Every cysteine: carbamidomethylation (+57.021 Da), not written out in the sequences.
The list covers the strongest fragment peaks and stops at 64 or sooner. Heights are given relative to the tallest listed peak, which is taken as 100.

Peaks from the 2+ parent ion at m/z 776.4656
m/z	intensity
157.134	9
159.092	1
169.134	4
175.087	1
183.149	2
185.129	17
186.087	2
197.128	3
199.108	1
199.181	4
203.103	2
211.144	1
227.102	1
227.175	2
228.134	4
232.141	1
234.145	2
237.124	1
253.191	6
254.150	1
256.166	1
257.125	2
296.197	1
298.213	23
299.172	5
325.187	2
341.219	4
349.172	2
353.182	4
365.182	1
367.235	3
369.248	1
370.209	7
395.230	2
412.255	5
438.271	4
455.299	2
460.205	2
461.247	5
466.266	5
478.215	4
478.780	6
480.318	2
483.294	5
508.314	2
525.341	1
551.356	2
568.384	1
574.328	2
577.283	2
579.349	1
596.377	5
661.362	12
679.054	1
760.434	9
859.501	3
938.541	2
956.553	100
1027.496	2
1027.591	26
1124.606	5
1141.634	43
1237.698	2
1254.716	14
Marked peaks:
956.553 y9
1141.634 y11
1027.591 y10
298.213 b3
185.129 b2
1254.716 y12
661.362 y6
760.434 y7
157.134 a2
478.780 y9 2+
412.255 int LLNA
596.377 b6
1124.606 y11-NH3
299.172 int LNA
461.247 y4
341.219 int LLN
199.181 int LL-CO
228.134 int LN
169.134 int PV-CO
859.501 y8
367.235 int APVV
197.128 int PV
508.314 b5-NH3
574.328 y5
227.175 int LL
938.541 y9-H2O
1237.698 y12-NH3
186.087 int NA
579.349 b6-NH3
525.341 b5
296.197 int PVV
568.384 a6
232.141 y2
Call: ALLLNAPVVSITQGR
Probability: 0.99
PTMs: none
Molecular formula: C69H122N20O20
Precursor error: +1.4 ppm
Explained intensity: 82%
Cleavages seen: 11 of 14
Organism: Mus musculus

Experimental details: The peptides went into the measurement without being digested by a protease. MS instrument: Q Exactive.